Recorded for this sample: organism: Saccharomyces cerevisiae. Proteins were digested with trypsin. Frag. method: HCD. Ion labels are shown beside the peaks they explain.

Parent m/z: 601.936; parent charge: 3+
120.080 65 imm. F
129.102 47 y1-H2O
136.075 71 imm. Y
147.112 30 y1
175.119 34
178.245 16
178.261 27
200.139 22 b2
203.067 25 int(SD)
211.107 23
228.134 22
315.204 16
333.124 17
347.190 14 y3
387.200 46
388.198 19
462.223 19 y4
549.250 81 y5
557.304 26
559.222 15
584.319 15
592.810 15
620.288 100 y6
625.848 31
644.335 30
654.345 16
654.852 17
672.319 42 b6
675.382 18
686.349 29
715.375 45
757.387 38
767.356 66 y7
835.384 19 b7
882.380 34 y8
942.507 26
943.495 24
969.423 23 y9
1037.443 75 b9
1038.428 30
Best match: AKLDDEYSDFASDAEK 0.99
Elemental formula: C77H114N18O32
Intensity explained: 55%
Order taken from the database: A1-K2, L3-E6, A14-E15